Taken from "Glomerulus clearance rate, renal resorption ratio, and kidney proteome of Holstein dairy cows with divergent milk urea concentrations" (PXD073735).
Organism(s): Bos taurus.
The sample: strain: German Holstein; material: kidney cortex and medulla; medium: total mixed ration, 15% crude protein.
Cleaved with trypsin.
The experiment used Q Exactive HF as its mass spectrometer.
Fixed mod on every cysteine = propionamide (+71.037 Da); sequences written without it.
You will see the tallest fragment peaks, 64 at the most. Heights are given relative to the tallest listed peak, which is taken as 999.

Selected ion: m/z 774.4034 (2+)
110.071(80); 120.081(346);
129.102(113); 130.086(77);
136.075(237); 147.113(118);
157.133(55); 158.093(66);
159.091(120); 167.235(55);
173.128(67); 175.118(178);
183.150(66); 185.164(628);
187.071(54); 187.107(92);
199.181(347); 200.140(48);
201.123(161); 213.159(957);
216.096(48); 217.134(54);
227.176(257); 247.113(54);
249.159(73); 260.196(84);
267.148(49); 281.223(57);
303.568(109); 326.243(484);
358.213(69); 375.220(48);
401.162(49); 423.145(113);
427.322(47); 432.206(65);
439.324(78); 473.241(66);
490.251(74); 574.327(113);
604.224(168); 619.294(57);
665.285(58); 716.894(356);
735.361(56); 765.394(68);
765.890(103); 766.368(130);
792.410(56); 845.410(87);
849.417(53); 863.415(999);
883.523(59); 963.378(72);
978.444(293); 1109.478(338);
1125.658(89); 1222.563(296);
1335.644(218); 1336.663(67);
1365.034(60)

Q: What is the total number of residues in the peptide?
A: Residue count: 13.

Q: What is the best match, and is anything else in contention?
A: LVILMDPFEDDLK
Confidence in the match: secure, 99%

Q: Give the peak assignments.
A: 120.08 is immonium F; 129.10 is y1-H2O; 130.09 is y1-NH3; 147.11 is y1; 185.16 is a2; 199.18 is int. IL-CO; 213.16 is b2; 227.18 is int. IL; 260.20 is y2; 326.24 is b3; 358.21 is int. ILM; 375.22 is y3; 432.21 is y7 2+; 439.32 is b4; 473.24 is int. ILMD; 490.25 is y4; 604.22 is int. PFEDD; 619.29 is y5; 765.39 is p-H2O 2+; 765.89 is p-NH3 2+; 766.37 is y6; 845.41 is y7-H2O; 863.42 is y7; 978.44 is y8; 1109.48 is y9; 1222.56 is y10; 1335.64 is y11